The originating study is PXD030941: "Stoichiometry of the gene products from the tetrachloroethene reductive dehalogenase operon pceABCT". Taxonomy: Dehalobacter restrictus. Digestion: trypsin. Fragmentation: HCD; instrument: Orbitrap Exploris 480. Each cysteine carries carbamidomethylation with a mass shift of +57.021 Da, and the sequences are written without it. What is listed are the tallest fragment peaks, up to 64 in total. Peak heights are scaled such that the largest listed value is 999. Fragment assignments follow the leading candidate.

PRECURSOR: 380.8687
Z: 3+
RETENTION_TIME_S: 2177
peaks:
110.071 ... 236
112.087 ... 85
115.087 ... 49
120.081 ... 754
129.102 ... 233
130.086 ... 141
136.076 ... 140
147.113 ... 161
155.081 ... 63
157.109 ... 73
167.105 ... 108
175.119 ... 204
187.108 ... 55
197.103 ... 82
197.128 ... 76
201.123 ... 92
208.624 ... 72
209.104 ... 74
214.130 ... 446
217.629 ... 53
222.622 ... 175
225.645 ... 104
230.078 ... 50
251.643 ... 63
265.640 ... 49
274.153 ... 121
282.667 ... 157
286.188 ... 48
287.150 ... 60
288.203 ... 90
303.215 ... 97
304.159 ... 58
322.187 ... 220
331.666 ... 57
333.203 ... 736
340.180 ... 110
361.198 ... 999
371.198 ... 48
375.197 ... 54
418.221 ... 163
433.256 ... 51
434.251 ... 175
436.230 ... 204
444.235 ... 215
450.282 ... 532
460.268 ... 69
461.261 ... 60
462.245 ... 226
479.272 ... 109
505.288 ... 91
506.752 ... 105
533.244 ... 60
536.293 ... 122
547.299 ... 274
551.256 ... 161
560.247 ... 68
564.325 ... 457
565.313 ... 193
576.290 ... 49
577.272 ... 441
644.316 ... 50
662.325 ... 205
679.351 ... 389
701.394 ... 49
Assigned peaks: 147.113 (y1 +K) | 303.215 (y2 +R) | 450.282 (y3 +F) | 225.645 (y3(2+)) | 564.325 (y4 +N) | 282.667 (y4(2+)) | 679.351 (y5 +N(+0.98)) | 340.180 (y5(2+)) | 214.130 (b2 +RG) | 361.198 (b3 +F) | 462.245 (b4 +T) | 577.272 (b5 +N(+0.98)) | 129.102 (y1-18) | 130.086 (y1-17) | 286.188 (y2-17) | 433.256 (y3-17) | 547.299 (y4-17) | 274.153 (y4-17(2+)) | 662.325 (y5-17) | 331.666 (y5-17(2+)) | 197.103 (b2-17) | 444.235 (b4-18) | 222.622 (b4-18(2+)) | 560.247 (b5-17) | 333.203 (a3) | 434.251 (a4) | 375.197 (precursor-17(3+)) | 230.078 (int(N(+0.98)N)) | 418.221 (int(NFR)) | 533.244 (int(N(+0.98)NFR)) | 112.087 (imm. R-17) | 120.081 (imm. F)
Top hit: RGFTN(+0.98)NFRK [almost certain, 98%]
Mods: deamidation on N5; Chemical formula: C50H77N17O14; Calculated mass: 1139.5836 Da; Precursor mass error: +0.6 ppm; Protein match: Large ribosomal subunit protein uL15 (rplO, A0A857DG21); Position in protein: 64-72; Order not shown by the fragments: R1-G2